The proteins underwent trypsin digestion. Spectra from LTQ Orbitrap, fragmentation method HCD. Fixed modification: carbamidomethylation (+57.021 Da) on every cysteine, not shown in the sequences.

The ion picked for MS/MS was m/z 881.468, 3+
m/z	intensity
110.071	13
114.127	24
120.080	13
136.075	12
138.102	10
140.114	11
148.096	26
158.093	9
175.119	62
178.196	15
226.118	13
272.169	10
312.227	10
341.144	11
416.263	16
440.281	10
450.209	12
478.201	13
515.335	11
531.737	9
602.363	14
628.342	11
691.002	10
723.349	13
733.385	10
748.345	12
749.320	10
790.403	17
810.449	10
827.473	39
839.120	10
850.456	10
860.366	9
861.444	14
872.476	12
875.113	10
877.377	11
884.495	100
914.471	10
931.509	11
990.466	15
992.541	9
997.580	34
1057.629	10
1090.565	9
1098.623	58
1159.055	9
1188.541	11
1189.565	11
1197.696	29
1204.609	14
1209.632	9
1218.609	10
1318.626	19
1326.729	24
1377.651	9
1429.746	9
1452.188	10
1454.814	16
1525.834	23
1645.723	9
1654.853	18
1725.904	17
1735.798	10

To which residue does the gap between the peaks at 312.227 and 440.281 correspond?
The gap is 128.054, which matches glutamine (Q), residue mass 128.059.

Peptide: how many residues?
25 residues.

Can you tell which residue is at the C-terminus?
R (arginine).

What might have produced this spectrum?
(me2)-VIAQPENHAEAQEVTIGPQSVAVAR - probable

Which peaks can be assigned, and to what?
Imm-H = 110.071; y(1)-NH3 = 158.093; y(1) = 175.119; int. QP = 226.118; b(3) = 312.227; int. PEN = 341.144; y(4) = 416.263; b(4) = 440.281; int. PENH = 478.201; y(5) = 515.335; y(6) = 602.363; b(13)^2+ = 723.349; y(8)-NH3 = 810.449; y(8) = 827.473; y(9) = 884.495; y(10) = 997.580; y(11) = 1098.623; y(12) = 1197.696; y(13) = 1326.729; y(14) = 1454.814; y(15) = 1525.834; y(16) = 1654.853; y(17) = 1725.904

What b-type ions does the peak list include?
b3, b4 and b13.

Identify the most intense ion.
The peak at m/z 884.495 is y(9): the last 9 residues (GPQSVAVAR), charge 1+.